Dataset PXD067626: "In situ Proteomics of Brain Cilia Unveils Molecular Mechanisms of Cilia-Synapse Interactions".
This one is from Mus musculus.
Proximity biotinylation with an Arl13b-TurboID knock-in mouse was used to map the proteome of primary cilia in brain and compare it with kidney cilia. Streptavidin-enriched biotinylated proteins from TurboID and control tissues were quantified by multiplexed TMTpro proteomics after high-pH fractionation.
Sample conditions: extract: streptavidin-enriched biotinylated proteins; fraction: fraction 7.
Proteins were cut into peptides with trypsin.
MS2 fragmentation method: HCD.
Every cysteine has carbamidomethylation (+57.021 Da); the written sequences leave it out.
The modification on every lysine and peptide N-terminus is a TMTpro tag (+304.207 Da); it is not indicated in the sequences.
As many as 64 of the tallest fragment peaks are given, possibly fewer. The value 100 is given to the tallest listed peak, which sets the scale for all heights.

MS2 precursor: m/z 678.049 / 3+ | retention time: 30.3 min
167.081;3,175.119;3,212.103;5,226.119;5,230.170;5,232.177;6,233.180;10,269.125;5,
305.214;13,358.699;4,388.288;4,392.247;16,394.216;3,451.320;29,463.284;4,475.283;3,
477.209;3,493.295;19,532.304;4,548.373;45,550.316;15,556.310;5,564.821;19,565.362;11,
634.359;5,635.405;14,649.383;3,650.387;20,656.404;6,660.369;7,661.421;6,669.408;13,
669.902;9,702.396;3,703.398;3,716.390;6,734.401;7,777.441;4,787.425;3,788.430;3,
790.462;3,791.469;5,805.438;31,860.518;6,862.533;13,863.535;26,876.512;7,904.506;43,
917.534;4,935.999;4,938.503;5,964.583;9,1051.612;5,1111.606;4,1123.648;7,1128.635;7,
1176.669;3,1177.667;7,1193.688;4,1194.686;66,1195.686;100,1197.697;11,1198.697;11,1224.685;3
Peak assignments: [(451.320, "y1+"), (548.373, "y2+"), (635.405, "y3+"), (860.518, "y5+"), (917.534, "y6+"), (1128.635, "y8+"), (564.821, "y8++"), (392.247, "b1+"), (463.284, "b2+"), (550.316, "b3+"), (734.401, "b5+"), (805.438, "b6+"), (904.506, "b7+"), (1111.606, "y8-NH3+"), (556.310, "y8-NH3++"), (532.304, "b3-H2O+"), (716.390, "b5-H2O+"), (787.425, "b6-H2O+"), (777.441, "a6+"), (876.512, "a7+"), (269.125, "internal-PNG"), (305.214, "intact tag"), (788.430, "b6-H2O+ isotope")]
Potential peptides:
- SASPSAVPNGPQSPK	0.99
PTMs: only the fixed ones; Theoretical neutral mass: 2031.1246 Da; Backbone bonds with an ion: 11 of 14; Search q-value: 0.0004; From protein: Formin-binding protein 1 (Fnbp1, Q80TY0); Location: 346-360; Taxon: Mus musculus; Observed mass: 2031.125 Da